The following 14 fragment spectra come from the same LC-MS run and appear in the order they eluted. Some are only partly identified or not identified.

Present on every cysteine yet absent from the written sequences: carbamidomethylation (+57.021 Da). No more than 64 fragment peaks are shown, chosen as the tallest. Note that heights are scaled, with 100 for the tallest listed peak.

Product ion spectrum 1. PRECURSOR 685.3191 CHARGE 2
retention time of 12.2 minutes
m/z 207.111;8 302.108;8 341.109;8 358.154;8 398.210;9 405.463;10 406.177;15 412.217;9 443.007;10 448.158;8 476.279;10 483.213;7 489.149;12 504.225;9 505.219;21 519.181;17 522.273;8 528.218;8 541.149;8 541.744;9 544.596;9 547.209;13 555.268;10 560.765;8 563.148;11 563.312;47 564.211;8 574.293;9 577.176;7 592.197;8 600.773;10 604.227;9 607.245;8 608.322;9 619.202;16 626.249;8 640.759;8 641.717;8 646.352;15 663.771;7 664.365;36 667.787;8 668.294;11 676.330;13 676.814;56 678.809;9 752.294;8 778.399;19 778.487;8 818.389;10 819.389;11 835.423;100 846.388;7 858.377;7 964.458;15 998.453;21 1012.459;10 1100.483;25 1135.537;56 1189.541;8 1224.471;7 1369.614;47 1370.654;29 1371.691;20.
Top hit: YAGNEGNTSTLSR
Certainty: almost certain
Modified residues: none | Elemental formula: C55H88N18O23 | Monoisotopic mass: 1368.6270 Da | Explained intensity: 41%
Fragment assignments: 835.423 y8, 676.814 precursor-17^2+, 1135.537 y11, 563.312 y5, 664.365 y6, 778.399 y7, 646.352 y6-18, 964.458 y9, 406.177 b4, 476.279 y4, 818.389 y8-17, 207.111 a2, 1189.541 y12-17

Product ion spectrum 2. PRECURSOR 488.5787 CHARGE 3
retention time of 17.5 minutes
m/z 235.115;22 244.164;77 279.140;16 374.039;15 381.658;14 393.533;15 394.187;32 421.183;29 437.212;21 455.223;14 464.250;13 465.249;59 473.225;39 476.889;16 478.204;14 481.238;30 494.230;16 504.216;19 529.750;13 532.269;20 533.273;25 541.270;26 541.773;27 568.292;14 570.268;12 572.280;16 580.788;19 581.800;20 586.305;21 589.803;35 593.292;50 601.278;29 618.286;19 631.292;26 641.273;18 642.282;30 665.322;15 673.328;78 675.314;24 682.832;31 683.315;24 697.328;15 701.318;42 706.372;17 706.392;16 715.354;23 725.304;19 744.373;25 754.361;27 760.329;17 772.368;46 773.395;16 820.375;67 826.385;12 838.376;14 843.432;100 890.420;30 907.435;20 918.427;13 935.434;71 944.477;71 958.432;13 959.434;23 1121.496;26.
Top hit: VGEPHTHLEGYPK
Certainty: almost certain
Modified residues: none | Elemental formula: C66H98N18O20 | Monoisotopic mass: 1462.7205 Da | Explained intensity: 37%
Fragment assignments: 843.432 y7, 244.164 y2, 944.477 y8, 593.292 y5, 473.225 int. PHTH, 589.803 y10^2+, 682.832 y12^2+, 481.238 int. THLE, 421.183 int. GEPH, 541.773 y9^2+ isotope, 541.270 y9^2+, 715.354 int. PHTHLE, 437.212 int. HLEG, 586.305 int. PHTHL, 532.269 y9-18^2+, 580.788 y10-18^2+, 706.372 y6, 393.533 y10^3+, 464.250 y4

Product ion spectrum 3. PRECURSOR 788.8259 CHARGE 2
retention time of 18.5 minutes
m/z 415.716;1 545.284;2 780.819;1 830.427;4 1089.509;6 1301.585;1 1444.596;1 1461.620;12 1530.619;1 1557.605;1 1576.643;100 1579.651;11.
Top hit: DCPDGSDERPCLR
Certainty: highly likely
Modified residues: only the fixed ones | Elemental formula: C60H97N21O25S2 | Monoisotopic mass: 1575.6406 Da | Explained intensity: 90%
Fragment assignments: 1576.643 precursor, 1461.620 y12, 1089.509 y9, 830.427 y6, 545.284 y4, 1301.585 y11, 415.716 y6^2+, 1444.596 y12-17

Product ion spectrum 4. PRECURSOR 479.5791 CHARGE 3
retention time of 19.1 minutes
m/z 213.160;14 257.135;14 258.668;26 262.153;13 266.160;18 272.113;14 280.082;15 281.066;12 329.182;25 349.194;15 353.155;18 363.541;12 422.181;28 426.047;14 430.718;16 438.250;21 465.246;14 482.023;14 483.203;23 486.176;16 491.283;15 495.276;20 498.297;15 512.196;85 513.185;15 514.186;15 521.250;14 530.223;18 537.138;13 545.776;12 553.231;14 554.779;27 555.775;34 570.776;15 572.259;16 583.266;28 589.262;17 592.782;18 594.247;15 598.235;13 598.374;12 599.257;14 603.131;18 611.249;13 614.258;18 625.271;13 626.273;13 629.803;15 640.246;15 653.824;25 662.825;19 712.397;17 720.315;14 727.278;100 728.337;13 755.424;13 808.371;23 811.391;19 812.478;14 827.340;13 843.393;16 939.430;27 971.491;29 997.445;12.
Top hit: ISQHCVDVLTHK
Certainty: highly likely
Modified residues: only the fixed ones | Elemental formula: C61H101N19O19S | Monoisotopic mass: 1435.7242 Da | Explained intensity: 15%
Fragment assignments: 971.491 y8, 554.779 y9^2+, 939.430 b8, 329.182 b3, 266.160 y2-18, 712.397 y6, 498.297 y4, 626.273 b5, 545.776 y9-18^2+

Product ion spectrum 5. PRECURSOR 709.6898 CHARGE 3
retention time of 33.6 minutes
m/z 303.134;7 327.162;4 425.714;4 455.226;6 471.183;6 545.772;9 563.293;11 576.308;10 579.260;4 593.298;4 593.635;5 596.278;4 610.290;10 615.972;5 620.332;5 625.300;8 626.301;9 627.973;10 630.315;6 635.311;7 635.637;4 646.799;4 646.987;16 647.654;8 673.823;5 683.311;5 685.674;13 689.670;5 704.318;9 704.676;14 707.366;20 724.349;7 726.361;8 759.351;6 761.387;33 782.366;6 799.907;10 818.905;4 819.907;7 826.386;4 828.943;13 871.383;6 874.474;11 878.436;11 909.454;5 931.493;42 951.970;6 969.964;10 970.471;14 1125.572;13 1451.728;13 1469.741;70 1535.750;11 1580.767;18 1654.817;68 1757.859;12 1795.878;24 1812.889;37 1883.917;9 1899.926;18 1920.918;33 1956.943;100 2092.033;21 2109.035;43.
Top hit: GIGSGTGQGSSIGHGIGQGSSIGR
Certainty: highly likely
Modified residues: none | Elemental formula: C85H143N31O33 | Monoisotopic mass: 2126.0465 Da | Explained intensity: 56%
Fragment assignments: 1956.943 y22, 1469.741 y16, 1654.817 y18, 931.493 y10, 1812.889 y20, 761.387 y8, 1795.878 y20-17, 1580.767 y17-17, 1899.926 y21, 970.471 y22-17^2+, 1451.728 y16-18, 1125.572 y12, 874.474 y9, 878.436 y19^2+, 563.293 y12^2+, 576.308 y6, 969.964 y22-18^2+, 455.226 b6-18, 871.383 b11-18, 818.905 y18-18^2+

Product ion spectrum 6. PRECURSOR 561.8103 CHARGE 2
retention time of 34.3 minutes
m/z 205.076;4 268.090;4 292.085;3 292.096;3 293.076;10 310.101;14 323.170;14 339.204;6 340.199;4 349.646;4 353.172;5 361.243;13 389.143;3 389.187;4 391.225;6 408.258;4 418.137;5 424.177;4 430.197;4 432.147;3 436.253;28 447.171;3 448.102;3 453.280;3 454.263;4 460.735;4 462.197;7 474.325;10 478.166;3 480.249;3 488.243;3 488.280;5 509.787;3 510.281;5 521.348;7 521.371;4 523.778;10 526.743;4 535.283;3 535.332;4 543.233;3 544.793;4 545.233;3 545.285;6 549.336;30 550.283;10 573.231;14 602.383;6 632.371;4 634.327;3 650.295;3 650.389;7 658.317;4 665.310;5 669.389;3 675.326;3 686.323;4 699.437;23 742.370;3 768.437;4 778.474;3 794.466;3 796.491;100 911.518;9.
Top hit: NPDPPQLITK
Certainty: almost certain
Modified residues: none | Elemental formula: C50H83N13O16 | Monoisotopic mass: 1121.6081 Da | Explained intensity: 53%
Fragment assignments: 796.491 y7, 549.336 int. PPQLI, 436.253 int. PPQL, 699.437 y6, 310.101 b3-17, 323.170 int. PPQ, 361.243 y3, 474.325 y4, 911.518 y8, 602.383 y5, 339.204 int. PQL, 424.177 b4, 778.474 y7-18

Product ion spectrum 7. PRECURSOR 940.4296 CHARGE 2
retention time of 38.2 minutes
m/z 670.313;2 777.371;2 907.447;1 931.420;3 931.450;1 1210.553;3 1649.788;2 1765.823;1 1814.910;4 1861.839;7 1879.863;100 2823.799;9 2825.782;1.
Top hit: NPDGASKPWCFTTSPSK
Certainty: about even
Fragment assignments: 1879.863 precursor, 931.420 precursor-18^2+, 1210.553 y10, 670.313 b7, 777.371 y14^2+, 1765.823 y16

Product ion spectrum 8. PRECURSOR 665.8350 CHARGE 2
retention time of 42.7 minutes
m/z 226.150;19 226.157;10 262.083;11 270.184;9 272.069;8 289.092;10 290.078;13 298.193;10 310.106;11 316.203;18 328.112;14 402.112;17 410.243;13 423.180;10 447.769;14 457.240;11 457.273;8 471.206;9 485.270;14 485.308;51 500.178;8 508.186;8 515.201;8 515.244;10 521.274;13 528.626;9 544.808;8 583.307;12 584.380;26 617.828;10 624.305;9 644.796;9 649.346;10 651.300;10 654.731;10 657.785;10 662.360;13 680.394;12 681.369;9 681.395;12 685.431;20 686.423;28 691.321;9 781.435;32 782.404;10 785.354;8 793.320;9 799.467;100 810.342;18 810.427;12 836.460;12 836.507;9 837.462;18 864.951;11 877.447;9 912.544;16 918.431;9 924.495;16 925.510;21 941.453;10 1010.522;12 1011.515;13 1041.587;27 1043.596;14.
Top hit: ECELNTVGLAPK
Certainty: almost certain
Modified residues: only the fixed ones | Elemental formula: C56H95N15O20S | Monoisotopic mass: 1329.6599 Da | Explained intensity: 31%
Fragment assignments: 799.467 y8, 485.308 y5, 1041.587 y10, 584.380 y6, 685.431 y7, 912.544 y9, 447.769 y9-18^2+, 290.078 b2, 262.083 a2, 272.069 b2-18

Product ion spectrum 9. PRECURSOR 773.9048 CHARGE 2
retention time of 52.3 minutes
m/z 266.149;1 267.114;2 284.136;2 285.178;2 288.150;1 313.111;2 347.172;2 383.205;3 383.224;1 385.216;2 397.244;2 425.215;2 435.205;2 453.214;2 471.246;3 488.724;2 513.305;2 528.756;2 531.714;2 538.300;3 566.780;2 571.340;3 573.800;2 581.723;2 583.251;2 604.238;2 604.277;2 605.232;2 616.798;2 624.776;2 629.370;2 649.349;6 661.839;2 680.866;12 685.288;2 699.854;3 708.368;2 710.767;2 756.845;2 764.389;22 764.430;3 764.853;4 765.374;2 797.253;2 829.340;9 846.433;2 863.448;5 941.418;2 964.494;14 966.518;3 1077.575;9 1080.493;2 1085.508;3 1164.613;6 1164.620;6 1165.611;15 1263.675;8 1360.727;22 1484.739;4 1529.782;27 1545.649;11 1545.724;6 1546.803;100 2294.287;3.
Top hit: WPVSLTVDSLHHR
Certainty: almost certain
Modified residues: none | Elemental formula: C70H107N21O19 | Monoisotopic mass: 1545.8052 Da | Explained intensity: 56%
Fragment assignments: 1546.803 precursor, 764.389 y6, 1360.727 y12, 964.494 y8, 680.866 y12^2+, 1077.575 y9, 1263.675 y11, 1164.613 y10, 649.349 y5, 863.448 y7, 383.205 b3, 573.800 y10-18^2+, 397.244 int. PVSL, 284.136 b2

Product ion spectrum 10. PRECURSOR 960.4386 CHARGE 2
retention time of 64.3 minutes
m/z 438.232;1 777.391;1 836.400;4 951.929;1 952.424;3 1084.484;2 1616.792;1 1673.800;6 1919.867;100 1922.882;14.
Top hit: MDGTVNFYRPWDQYK
Certainty: highly likely
Modified residues: none | Elemental formula: C88H122N22O25S | Monoisotopic mass: 1918.8672 Da | Explained intensity: 86%
Fragment assignments: 1919.867 precursor, 1673.800 y13, 836.400 y6, 1084.484 b9, 951.929 precursor-17^2+, 1616.792 y12, 438.232 y3

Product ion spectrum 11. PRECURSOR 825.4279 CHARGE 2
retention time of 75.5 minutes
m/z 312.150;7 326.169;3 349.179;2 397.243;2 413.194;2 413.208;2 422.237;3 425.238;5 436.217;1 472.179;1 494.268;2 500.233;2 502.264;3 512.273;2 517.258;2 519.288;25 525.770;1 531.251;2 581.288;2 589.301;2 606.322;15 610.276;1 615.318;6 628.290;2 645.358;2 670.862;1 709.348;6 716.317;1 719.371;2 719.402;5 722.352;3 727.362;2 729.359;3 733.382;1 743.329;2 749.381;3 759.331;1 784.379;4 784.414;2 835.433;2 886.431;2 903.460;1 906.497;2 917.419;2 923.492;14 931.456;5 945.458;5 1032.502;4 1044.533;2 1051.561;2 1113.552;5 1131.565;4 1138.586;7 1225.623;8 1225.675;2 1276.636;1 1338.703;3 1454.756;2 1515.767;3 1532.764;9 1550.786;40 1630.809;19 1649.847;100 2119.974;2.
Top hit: VPDLSSQGFLSPFQK
Certainty: almost certain
Modified residues: none | Elemental formula: C76H116N18O23 | Monoisotopic mass: 1648.8461 Da | Explained intensity: 77%
Fragment assignments: 1649.847 precursor, 1550.786 y14, 519.288 y4, 606.322 y5, 923.492 y8, 1532.764 y14-18, 1225.623 y11, 312.150 b3, 1138.586 y10, 709.348 b7-18, 1113.552 b11-18, 425.238 b4, 719.402 y6, 931.456 b9, 784.379 b8, 1131.565 b11, 422.237 y3, 326.169 int. PDL, 1338.703 y12, 502.264 y4-17, 397.243 a4, 589.301 y5-17, 581.288 b6-18, 727.362 b7, 628.290 int. PDLSSQ, 1044.533 b10, 500.233 int. PDLSS, 494.268 b5-18, 512.273 b5, 1051.561 y9, 903.460 a9

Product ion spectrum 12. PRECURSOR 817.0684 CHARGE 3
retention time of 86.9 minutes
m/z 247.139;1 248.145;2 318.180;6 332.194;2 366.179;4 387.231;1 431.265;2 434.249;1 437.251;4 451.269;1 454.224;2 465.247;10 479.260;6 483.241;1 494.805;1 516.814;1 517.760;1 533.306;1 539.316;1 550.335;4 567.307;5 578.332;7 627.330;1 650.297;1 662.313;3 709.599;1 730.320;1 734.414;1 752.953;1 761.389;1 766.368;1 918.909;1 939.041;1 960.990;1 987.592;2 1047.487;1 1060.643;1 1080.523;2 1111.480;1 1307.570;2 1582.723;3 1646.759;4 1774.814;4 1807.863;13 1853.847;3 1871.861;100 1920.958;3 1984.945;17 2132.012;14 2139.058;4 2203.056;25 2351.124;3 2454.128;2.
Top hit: VFAFIPGADLIGHGFDAAAEQM(ox)R
Certainty: highly likely
Modified residues: oxidation on M22 | Elemental formula: C111H165N29O32S | Monoisotopic mass: 2448.1896 Da | Explained intensity: 83%
Fragment assignments: 1871.861 y18, 2203.056 y21, 1984.945 y19, 2132.012 y20, 1807.863 y18-64, 465.247 b4, 578.332 b5, 318.180 b3, 479.260 int. FAFI, 550.335 a5, 437.251 a4, 1774.814 y17, 2139.058 y21-64, 366.179 int. FAF, 1646.759 y15, 1853.847 y18-18, 1920.958 y19-64, 332.194 int. AFI, 766.368 y14^2+, 1111.480 y10, 1047.487 y10-64, 650.297 y5

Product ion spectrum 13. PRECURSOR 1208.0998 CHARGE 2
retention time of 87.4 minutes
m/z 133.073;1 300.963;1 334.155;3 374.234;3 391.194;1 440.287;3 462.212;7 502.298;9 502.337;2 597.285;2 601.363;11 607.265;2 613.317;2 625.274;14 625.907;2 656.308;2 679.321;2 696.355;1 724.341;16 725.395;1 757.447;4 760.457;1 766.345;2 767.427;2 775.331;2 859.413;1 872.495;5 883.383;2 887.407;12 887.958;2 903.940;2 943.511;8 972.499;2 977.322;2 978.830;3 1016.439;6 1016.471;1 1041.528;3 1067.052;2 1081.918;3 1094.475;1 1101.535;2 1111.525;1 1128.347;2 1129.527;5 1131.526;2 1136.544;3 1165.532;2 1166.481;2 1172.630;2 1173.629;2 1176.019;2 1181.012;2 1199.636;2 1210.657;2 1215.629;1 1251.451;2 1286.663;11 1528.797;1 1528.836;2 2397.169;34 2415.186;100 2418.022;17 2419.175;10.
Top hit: FWQYVYELNTQADGVVQNIK
Certainty: almost certain
Modified residues: none | Elemental formula: C112H163N27O33 | Monoisotopic mass: 2414.1907 Da | Explained intensity: 63%
Fragment assignments: 2415.186 precursor, 724.341 b5, 625.274 b4, 887.407 b6, 601.363 y5, 1286.663 y12, 502.298 y4, 943.511 y9, 462.212 b3, 1016.439 b7, 872.495 y8, 1129.527 b8, 757.447 y7, 374.234 y3, 334.155 b2, 1041.528 y18^2+, 1101.535 a8, 1172.630 y11, 607.265 b4-18, 391.194 int. QYV, 1111.525 b8-18, 1528.797 y14, 859.413 a6

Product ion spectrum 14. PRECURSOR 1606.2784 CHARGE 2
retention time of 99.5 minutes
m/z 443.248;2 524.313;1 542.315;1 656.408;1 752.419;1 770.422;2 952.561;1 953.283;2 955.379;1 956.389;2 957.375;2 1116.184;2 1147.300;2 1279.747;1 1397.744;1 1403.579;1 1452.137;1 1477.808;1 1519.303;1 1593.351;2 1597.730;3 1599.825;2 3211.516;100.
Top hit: VIVTEIDPINALQAAMEGYEVTTMDEACK
Certainty: about even
Fragment assignments: 3211.516 precursor, 1597.730 precursor-17^2+, 770.422 b7, 752.419 b7-18, 1403.579 y12, 955.379 y8, 542.315 b5, 1477.808 b14

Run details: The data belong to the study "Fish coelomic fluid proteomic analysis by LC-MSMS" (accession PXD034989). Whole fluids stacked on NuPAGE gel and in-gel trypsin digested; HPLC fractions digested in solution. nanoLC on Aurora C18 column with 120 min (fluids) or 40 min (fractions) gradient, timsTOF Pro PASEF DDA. Proteins were cut into peptides with trypsin. Instrument | timsTOF Pro.